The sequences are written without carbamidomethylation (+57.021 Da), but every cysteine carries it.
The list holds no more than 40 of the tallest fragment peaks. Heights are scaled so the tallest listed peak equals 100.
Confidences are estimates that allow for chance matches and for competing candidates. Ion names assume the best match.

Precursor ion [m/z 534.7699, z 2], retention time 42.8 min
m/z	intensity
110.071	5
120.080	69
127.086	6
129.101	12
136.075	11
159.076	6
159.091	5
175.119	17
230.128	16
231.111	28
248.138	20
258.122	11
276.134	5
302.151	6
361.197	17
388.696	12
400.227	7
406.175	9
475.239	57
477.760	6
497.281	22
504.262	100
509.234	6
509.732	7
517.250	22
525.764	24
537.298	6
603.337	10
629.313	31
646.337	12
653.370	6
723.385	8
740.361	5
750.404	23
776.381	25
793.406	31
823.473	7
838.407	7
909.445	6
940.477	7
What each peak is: 120.080 (imm. F); 159.091 (imm. W); 175.119 (y1); 248.138 (a2); 258.122 (b2-H2O); 276.134 (b2); 361.197 (y2); 388.696 (y5-NH3^2+); 406.175 (b3-NH3); 475.239 (y3); 525.764 (p-H2O^2+); 629.313 (y4-NH3); 646.337 (y4); 776.381 (y5-NH3); 793.406 (y5); 940.477 (y6)
Peptide: QFFK(+43.01)NWR (90%)
Calculated monoisotopic mass: 1067.5301 Da | Precursor error: -4.5 ppm | Share of listed intensity explained: 51% | Bond coverage: 6 of 6 | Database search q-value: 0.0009 | Precursor neutral mass: 1067.525 Da | Order not fixed by the main ion series: none

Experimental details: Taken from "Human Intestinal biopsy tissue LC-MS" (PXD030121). Taxonomy: Homo sapiens. Sample details: material: colon biopsy tissue; clinical group: severe ulcerative colitis; treatment: none (no infliximab history). Protein digestion was performed with trypsin. Run on Orbitrap Exploris 480, fragmented with HCD.